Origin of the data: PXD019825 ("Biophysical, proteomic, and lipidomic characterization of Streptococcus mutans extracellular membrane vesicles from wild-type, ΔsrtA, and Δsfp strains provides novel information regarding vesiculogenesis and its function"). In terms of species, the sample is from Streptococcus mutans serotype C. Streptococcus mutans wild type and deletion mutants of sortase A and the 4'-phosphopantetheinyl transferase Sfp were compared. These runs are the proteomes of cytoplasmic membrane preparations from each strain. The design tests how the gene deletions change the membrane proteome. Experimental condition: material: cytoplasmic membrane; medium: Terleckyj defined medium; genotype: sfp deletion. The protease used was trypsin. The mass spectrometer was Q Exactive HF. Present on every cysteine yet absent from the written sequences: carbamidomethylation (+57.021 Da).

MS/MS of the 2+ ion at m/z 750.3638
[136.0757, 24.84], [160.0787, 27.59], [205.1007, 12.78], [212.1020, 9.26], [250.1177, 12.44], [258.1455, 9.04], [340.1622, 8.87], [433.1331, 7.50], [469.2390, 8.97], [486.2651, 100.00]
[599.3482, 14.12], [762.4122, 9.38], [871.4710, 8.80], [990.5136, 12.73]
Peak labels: y4+ (486.27), y5+ (599.35), y6+ (762.41), y8+ (990.51), y2-NH3+ (258.15), y4-NH3+ (469.24), a2+ (205.10), int(PN) (212.10), int(PNQ) (340.16), imm(Y) (136.08)
Proposed peptide: MTNYDLYLPNQK
Estimated probability: 90%
Calculated monoisotopic mass: 1498.7126 Da; Precursor mass error: +0.3 ppm; Intensity explained: 79%; Bond coverage: 4 of 11; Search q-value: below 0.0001; Species: Streptococcus mutans; Stretches of unproven order: M1-Y4, D5-L6, P9-K12